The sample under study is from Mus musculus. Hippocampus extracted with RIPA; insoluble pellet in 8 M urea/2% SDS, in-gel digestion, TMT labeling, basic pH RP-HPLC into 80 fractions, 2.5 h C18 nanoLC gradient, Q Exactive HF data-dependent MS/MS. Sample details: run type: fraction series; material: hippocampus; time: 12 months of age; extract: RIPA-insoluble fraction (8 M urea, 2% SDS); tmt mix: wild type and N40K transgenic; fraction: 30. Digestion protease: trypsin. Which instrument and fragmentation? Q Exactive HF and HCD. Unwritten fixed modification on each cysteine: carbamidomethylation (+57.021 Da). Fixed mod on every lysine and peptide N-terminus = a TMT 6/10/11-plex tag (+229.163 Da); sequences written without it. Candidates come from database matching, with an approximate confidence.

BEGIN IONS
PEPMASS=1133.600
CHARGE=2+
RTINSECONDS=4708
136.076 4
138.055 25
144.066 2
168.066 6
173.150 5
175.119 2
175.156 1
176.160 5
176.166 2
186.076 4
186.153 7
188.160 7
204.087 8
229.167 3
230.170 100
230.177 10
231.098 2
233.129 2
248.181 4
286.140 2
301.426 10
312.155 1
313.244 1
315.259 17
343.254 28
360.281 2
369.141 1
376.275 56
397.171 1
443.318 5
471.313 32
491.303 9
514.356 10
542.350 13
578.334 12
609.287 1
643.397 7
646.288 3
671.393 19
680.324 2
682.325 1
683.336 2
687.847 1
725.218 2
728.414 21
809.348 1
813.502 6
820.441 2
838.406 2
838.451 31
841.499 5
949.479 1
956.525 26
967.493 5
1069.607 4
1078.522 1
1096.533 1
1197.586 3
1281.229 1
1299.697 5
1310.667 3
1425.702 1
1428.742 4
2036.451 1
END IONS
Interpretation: LQAEGIDLTEEPYSDK
ID confidence: secure, 99%
Elemental formula: C94[13C]8H162N20[15N]2O35 | Intensity explained: 77% | Backbone bonds with an ion: 14 of 15 | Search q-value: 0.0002 | Protein match: SAM and SH3 domain-containing protein 1 (Sash1, P59808) | Location: 1084-1099 | Order taken from the database: P12-Y13
Labelled peaks: 230.170 (cleaved tag); 376.275 (y1+); 471.313 (b2+); 838.451 (y5+); 343.254 (b1+); 956.525 (b7+); 728.414 (b5+); 671.393 (b4+); 315.259 (a1+); 542.350 (b3+); 578.334 (y3+); 514.356 (a3+); 491.303 (y2+); 643.397 (a4+); 813.502 (a6+); 443.318 (a2+); 1299.697 (b10+); 967.493 (y6+); 841.499 (b6+); 136.076 (immonium Y); 1069.607 (b8+); 1428.742 (b11+); 1310.667 (y9+); 1197.586 (y8+); 231.098 (TE internal); 820.441 (y5-H2O+); 286.140 (GID internal); 949.479 (y6-H2O+); 1425.702 (y10+); 1096.533 (y7+); 1078.522 (y7-H2O+)